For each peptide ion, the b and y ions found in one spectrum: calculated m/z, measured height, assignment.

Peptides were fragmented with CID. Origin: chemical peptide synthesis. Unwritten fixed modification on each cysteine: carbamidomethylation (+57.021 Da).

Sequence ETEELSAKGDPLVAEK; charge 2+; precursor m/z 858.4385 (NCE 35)
276.155 19 y2
347.193 97 y3
360.140 19 b3
446.261 43 y4
473.230 11 b9^2
489.183 18 b4
514.293 6 y10^2
559.345 6 y5
579.270 3 b11^2
602.267 19 b5
614.351 57 y12^2
635.812 18 b12^2
656.398 999 y6
678.872 94 y13^2
685.346 12 b13^2
689.299 19 b6
720.864 22 b14^2
743.393 59 y14^2
760.336 37 b7
771.425 43 y7
785.386 22 b15^2
793.917 103 y15^2
828.446 346 y8
888.431 17 b8
945.452 24 b9
956.541 165 y9
1027.578 128 y10
1060.479 777 b10
1114.610 246 y11
1157.532 4 b11
1227.694 58 y12
1270.616 52 b12
1356.737 11 y13
1369.685 97 b13
1440.722 44 b14
1485.780 5 y14
1569.764 46 b15
1586.827 2 y15

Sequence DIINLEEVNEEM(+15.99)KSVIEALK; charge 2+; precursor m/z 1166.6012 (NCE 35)
331.234 42 y3
342.202 30 b3
456.245 44 b4
460.277 220 y4
569.329 107 b5
573.361 224 y5
582.321 67 y10^2
672.429 98 y6
698.372 110 b6
703.863 20 y12^2
753.398 39 y13^2
759.461 246 y7
787.374 33 b13^2
817.919 129 y14^2
827.415 251 b7
830.890 173 b14^2
880.425 144 b15^2
882.440 198 y15^2
887.556 235 y8
926.483 286 b8
936.967 242 b16^2
938.982 282 y16^2
996.004 494 y17^2
1001.488 334 b17^2
1034.591 346 y9
1040.526 190 b9
1052.546 651 y18^2
1109.088 999 y19^2
1169.568 100 b10
1292.677 137 y11
1298.611 205 b11
1406.720 434 y12
1445.646 113 b12
1505.788 240 y13
1573.741 99 b13
1634.831 184 y14
1660.773 47 b14
1759.842 179 b15
1763.873 86 y15
1872.926 130 b16
1991.000 79 y17

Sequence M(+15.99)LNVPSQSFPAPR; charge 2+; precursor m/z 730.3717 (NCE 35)
261.127 81 b2
272.172 30 y2
343.209 26 y3
375.170 101 b3
440.262 160 y4
445.230 6 y8^2
474.238 413 b4
493.756 20 y9^2
543.291 15 y10^2
571.291 14 b5
587.330 55 y5
600.312 51 y11^2
656.854 36 y12^2
658.323 32 b6
674.362 121 y6
786.381 77 b7
802.421 17 y7
873.413 43 b8
889.453 32 y8
986.505 999 y9
1020.482 109 b9
1085.574 63 y10
1117.535 10 b10
1188.572 39 b11
1199.617 98 y11
1285.625 31 b12
1312.701 17 y12

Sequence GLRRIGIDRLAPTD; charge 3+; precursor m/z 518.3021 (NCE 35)
171.113 79 b2
235.092 86 y2
242.161 129 b4^2
327.214 89 b3
332.145 356 y3
394.201 30 y7^2
403.182 106 y4
441.269 999 b8^2
479.254 39 y9^2
483.315 99 b4
516.266 1 y5
575.862 45 b10^2
596.399 30 b5
611.381 274 b11^2
613.846 67 y11^2
653.421 37 b6
659.907 44 b12^2
672.367 467 y6
691.897 15 y12^2
710.431 99 b13^2
748.439 17 y13^2
766.505 9 b7
787.394 85 y7
881.532 42 b8
900.479 30 y8
957.500 37 y9
1037.633 1 b9
1070.584 53 y10
1150.717 1 b10